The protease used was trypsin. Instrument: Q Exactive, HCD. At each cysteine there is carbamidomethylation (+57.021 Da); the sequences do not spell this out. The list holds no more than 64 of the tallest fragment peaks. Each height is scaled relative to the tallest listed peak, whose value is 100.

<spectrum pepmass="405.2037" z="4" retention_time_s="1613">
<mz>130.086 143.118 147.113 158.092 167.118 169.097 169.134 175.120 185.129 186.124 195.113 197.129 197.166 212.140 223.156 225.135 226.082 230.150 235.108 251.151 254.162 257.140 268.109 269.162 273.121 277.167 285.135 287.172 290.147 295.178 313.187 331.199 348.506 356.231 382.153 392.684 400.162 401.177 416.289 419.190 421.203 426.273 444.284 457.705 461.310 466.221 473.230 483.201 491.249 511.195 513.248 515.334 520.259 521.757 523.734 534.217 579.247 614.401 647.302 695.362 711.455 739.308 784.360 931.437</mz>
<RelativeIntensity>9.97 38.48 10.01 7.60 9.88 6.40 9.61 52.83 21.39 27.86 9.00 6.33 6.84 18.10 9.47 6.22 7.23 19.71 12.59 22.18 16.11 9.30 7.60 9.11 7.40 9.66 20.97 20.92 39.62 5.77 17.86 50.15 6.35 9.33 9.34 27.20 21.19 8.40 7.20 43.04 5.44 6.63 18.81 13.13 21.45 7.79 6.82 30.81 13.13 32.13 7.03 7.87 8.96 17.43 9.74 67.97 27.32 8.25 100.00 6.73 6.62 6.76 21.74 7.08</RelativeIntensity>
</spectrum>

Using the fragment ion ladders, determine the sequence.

With m/z 405.2037 and charge 4+, the precursor has a neutral mass of 1616.786 Da.

y-ion ladder, read starting at the C-terminus, from H2O plus a proton (19.018):
y1 175.120: +156.102 = R
y2 290.147: +115.027 = D
y3 419.190: +129.043 = E
y4 534.217: +115.027 = D
y5 647.302: +113.085 = L/I
y6 784.360: +137.058 = H
y7 931.437: +147.077 = F
From the last y ion to the whole peptide (MH+): 686.36 = a stretch that the mass alone does not identify

b ladder (N-terminus first), start = proton (1.007):
b2 230.150: +229.143 = a gap consistent with K + T
b3 331.199: +101.049 = T
b4 444.284: +113.085 = L/I

b 444.284 plus y 931.437 differs from the neutral mass plus two protons by 243.08 = a gap consistent with D + Q, or E + N

Result: (229.143 Da)TL(243.08 Da)FHLDEDR, incomplete where a mass is shown. Any L could be I.

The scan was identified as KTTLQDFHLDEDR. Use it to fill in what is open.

- KT: calculated 229.143, observed 229.143
- QD: calculated 243.086, observed 243.08
Whole peptide: calculated 1616.779 Da, measured 1616.786.

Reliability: 99%
What each peak is:
y5: 647.30
y4: 534.22
y1: 175.12
b3: 331.20
y3: 419.19
y2: 290.15
y9-NH3++: 579.25
y6++: 392.68
internal HL: 251.15
y6: 784.36
internal DFH: 400.16
internal FH: 285.14
b2: 230.15
b4: 444.28
b2-H2O: 212.14
b3-H2O: 313.19
y7-NH3++: 457.71
y8++: 523.73
internal HL-CO: 223.16
internal FH-CO: 257.14
y3-H2O: 401.18
y7++: 466.22
y1-NH3: 158.09
y2-NH3: 273.12
a4: 416.29
y7: 931.44
internal DFHL: 513.25
b4-H2O: 426.27